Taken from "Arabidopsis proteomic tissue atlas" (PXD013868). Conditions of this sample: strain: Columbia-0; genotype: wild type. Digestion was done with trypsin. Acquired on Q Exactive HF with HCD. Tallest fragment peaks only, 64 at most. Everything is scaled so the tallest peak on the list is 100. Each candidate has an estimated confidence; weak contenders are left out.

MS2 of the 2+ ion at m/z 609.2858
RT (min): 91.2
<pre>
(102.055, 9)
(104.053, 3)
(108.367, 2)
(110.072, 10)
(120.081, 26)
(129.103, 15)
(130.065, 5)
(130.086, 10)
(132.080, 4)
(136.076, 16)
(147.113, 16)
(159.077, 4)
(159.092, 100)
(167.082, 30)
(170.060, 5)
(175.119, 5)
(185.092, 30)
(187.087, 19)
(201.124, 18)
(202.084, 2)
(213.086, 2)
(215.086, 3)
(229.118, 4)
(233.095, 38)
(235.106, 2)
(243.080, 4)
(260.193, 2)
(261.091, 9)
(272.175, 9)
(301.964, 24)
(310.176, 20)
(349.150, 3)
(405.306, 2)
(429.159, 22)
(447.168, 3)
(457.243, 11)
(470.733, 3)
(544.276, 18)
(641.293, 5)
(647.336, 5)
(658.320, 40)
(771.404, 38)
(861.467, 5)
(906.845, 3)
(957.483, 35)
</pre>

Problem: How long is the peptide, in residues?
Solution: 9 amino acid residues.

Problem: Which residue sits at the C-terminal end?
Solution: That is lysine (K).

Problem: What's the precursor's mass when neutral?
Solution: 1216.557 Da, obtained as 2 × (m/z − 1.00728).

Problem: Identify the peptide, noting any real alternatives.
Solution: EMWLNSFYK, confident, 99%

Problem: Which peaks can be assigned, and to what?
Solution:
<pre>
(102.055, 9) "a1"
(104.053, 3) "imm. M"
(108.367, 2) "unknown"
(110.072, 10) "unknown"
(120.081, 26) "imm. F"
(129.103, 15) "y1-H2O"
(130.065, 5) "unknown"
(130.086, 10) "y1-NH3"
(132.080, 4) "unknown"
(136.076, 16) "imm. Y"
(147.113, 16) "y1"
(159.077, 4) "unknown"
(159.092, 100) "imm. W"
(167.082, 30) "unknown"
(170.060, 5) "unknown"
(175.119, 5) "unknown"
(185.092, 30) "unknown"
(187.087, 19) "unknown"
(201.124, 18) "unknown"
(202.084, 2) "int(NS)"
(213.086, 2) "unknown"
(215.086, 3) "unknown"
(229.118, 4) "unknown"
(233.095, 38) "a2"
(235.106, 2) "int(SF)"
(243.080, 4) "b2-H2O"
(260.193, 2) "unknown"
(261.091, 9) "b2"
(272.175, 9) "unknown"
(301.964, 24) "unknown"
(310.176, 20) "y2"
(349.150, 3) "int(NSF)"
(405.306, 2) "unknown"
(429.159, 22) "b3-H2O"
(447.168, 3) "b3"
(457.243, 11) "y3"
(470.733, 3) "y7-NH3(2+)"
(544.276, 18) "y4"
(641.293, 5) "y5-NH3"
(647.336, 5) "unknown"
(658.320, 40) "y5"
(771.404, 38) "y6"
(861.467, 5) "unknown"
(906.845, 3) "unknown"
(957.483, 35) "y7"
</pre>

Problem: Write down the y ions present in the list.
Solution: y1, y2, y3, y4, y5, y6 and y7.